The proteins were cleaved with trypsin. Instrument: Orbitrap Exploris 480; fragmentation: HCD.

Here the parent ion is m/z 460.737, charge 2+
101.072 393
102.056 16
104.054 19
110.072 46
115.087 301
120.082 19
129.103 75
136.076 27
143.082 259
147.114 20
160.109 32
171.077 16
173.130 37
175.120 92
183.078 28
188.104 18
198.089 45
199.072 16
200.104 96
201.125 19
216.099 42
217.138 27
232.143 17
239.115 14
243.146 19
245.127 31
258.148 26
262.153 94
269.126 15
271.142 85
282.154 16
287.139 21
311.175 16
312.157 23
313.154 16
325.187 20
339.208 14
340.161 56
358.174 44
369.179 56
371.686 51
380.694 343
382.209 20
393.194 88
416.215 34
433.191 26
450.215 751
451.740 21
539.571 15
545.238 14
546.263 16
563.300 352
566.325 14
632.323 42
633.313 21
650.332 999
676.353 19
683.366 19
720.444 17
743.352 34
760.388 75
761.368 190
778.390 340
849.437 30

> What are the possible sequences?
AAQSLGMSR, probability 99%

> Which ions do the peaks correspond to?
101.072 imm(Q) | 104.054 imm(M) | 115.087 a2 | 143.082 b2 | 173.130 int. SL-CO | 175.120 y1 | 188.104 int. QS-CO | 198.089 int. QS-H2O | 200.104 int. AQ | 201.125 int. SL | 216.099 int. QS | 243.146 a3 | 245.127 y2-NH3 | 258.148 int. SLG | 262.153 y2 | 269.126 int. AQS-H2O | 271.142 b3 | 282.154 y5++ | 287.139 int. AQS | 340.161 b4-H2O | 358.174 b4 | 380.694 y7-H2O++ | 393.194 y3 | 416.215 y8-H2O++ | 433.191 y4-NH3 | 450.215 y4 | 563.300 y5 | 632.323 y6-H2O | 650.332 y6 | 760.388 y7-H2O | 761.368 y7-NH3 | 778.390 y7 | 849.437 y8